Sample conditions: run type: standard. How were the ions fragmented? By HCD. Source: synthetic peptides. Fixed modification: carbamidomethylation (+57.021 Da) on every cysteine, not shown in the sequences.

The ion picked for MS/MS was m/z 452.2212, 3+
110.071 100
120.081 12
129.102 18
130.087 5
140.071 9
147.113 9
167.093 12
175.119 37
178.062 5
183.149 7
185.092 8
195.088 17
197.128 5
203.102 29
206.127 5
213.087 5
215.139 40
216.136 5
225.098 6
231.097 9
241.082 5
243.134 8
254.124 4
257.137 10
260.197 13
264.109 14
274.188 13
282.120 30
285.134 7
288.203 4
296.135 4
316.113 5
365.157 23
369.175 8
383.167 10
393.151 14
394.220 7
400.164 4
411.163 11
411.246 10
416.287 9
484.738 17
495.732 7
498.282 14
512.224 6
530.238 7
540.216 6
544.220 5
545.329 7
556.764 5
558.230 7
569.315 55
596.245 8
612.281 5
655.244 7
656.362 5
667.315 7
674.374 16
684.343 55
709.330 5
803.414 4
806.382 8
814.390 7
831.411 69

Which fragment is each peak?
- 175.119: y1+
- 274.188: y2+
- 411.246: y3+
- 206.127: y3++
- 498.282: y4+
- 569.315: y5+
- 684.343: y6+
- 831.411: y7+
- 484.738: y8++
- 556.764: y10++
- 243.134: b2+
- 394.220: y3-NH3+
- 667.315: y6-NH3+
- 814.390: y7-NH3+
- 612.281: y11-H2O++
- 369.175: b4-H2O+
- 215.139: a2+
- 167.093: int(GH-CO)
- 195.088: int(GH)
- 225.098: int(SH)
- 257.137: int(HF-CO)
- 264.109: int(SGH-H2O)
- 282.120: int(SGH)
- 285.134: int(HF)
- 296.135: int(ASH)
- 400.164: int(HFD)
- 411.163: int(ESGH)
- 110.071: immonium H
- 120.081: immonium F

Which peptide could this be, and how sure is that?
LESGHFDASHVR, 99%

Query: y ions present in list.
y1, y2, y3, y4, y5, y6, y7, y8 and y10.

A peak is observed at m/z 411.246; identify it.
The identity of the m/z 411.246 peak is y3+: the last 3 residues (HVR), charge 1+.

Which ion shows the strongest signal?
At m/z 110.071: immonium H, corresponding to the immonium ion of histidine.

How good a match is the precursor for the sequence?
The error is -0.6 ppm relative to the theoretical m/z of 452.2215.